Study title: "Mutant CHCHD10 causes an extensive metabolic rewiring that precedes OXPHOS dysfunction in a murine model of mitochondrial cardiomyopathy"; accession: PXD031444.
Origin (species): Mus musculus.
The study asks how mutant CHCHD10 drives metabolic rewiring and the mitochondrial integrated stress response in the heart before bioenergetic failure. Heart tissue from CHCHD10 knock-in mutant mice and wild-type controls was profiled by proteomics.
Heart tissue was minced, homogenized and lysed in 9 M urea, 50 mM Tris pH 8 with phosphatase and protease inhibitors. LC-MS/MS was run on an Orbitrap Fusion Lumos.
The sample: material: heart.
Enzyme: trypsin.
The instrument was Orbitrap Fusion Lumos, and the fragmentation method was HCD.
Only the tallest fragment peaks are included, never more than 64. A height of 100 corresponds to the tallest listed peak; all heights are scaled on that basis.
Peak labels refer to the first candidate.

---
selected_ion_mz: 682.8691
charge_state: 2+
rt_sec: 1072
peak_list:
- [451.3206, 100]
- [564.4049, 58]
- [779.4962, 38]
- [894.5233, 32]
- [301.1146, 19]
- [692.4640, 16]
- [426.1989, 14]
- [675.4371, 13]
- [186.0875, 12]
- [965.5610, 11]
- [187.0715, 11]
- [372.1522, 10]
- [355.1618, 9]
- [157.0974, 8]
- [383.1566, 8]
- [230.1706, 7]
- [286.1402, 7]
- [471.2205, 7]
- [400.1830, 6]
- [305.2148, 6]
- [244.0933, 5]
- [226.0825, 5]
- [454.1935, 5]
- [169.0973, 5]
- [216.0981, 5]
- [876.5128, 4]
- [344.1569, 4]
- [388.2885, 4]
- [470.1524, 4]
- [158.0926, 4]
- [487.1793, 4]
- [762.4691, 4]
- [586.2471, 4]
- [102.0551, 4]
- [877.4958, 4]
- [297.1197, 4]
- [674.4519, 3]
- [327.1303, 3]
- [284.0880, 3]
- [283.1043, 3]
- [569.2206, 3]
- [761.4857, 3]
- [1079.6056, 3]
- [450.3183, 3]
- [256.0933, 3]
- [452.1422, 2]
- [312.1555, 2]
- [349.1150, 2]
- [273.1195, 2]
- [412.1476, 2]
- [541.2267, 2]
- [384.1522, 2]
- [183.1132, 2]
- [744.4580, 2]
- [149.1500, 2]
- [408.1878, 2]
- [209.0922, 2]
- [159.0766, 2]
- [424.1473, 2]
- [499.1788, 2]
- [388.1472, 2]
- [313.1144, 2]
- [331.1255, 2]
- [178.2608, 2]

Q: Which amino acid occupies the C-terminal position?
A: Lysine, i.e. K.

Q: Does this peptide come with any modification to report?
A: Yes. On the peptide: a TMTpro tag on K10.

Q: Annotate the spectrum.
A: y1 +K(+304.21) (451.3206) | y2 +I (564.4049) | y3 +Q (692.4640) | y4 +S (779.4962) | y5 +D (894.5233) | y6 +A (965.5610) | y7 +N (1079.6056) | b2 +VG (157.0974) | b3 +E (286.1402) | b4 +N (400.1830) | b5 +A (471.2205) | b6 +D (586.2471) | y3-H2O (674.4519) | y3-NH3 (675.4371) | y4-H2O (761.4857) | y4-NH3 (762.4691) | y5-H2O (876.5128) | y5-NH3 (877.4958) | b4-NH3 (383.1566) | b5-NH3 (454.1935) | b6-NH3 (569.2206) | int(NA-CO) (158.0926) | int(GE-CO) (159.0766) | int(NA) (186.0875) | int(GE) (187.0715) | int(SQ) (216.0981) | int(EN-H2O) (226.0825) | int(EN) (244.0933) | int(GEN-H2O) (283.1043) | int(GEN) (301.1146) | int(DSQ-H2O) (313.1144) | int(DSQ) (331.1255) | int(GENA) (372.1522) | int(NADS) (388.1472) | imm(E) (102.0551) | whole tag (305.2148)

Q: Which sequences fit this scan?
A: {"VGENADSQIK(+304.21)": 0.99}

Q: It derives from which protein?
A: Histone H1.0 (H1-0, P10922), residues 60 to 69; the same sequence is also encoded elsewhere (other genes: 1).